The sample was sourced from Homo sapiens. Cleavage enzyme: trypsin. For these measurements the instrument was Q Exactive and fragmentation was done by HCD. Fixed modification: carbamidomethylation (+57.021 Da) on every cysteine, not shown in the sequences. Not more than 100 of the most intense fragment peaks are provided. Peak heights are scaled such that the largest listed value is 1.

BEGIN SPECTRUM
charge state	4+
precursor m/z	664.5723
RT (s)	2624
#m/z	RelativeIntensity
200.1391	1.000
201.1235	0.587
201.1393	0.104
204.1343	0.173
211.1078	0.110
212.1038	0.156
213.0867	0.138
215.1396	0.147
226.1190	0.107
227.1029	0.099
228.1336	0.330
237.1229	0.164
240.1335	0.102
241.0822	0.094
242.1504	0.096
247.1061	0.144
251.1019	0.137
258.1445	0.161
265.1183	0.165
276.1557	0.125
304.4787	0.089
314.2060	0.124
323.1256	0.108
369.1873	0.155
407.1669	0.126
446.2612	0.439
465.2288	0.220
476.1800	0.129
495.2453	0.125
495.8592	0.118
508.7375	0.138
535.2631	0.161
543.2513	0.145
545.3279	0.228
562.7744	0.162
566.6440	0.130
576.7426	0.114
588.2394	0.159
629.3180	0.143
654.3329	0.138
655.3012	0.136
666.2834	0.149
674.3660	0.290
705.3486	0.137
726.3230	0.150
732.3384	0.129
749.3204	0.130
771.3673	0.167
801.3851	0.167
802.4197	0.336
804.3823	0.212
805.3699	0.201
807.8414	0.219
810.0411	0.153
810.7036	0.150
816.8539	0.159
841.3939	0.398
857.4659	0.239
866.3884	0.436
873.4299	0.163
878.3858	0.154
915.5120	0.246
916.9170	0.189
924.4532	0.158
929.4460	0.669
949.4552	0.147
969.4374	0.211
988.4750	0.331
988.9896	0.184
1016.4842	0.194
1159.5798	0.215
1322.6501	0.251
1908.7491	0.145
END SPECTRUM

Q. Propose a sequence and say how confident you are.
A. NLEEGHSSTVAAHYN(deam)ELQEVGLEK (prob. 98%)

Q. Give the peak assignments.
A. 200.1391 (a2+), 211.1078 (b2-NH3+), 228.1336 (b2+), 242.1504 (internal VAA), 258.1445 (y2-H2O+), 276.1557 (y2+), 446.2612 (y4+), 543.2513 (b5+), 545.3279 (y5+), 674.3660 (y6+), 749.3204 (b7-H2O+), 801.3851 (y14++), 802.4197 (y7+), 810.0411 (y22+++), 915.5120 (y8+), 988.4750 (y18++), 1159.5798 (y10+), 1322.6501 (y11+)

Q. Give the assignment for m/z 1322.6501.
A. The ion y11+ accounts for m/z 1322.6501: the last 11 residues (YNELQEVGLEK), charge 1+.

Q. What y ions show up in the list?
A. y2, y4, y5, y6, y7, y8, y10, y11, y14, y18 and y22.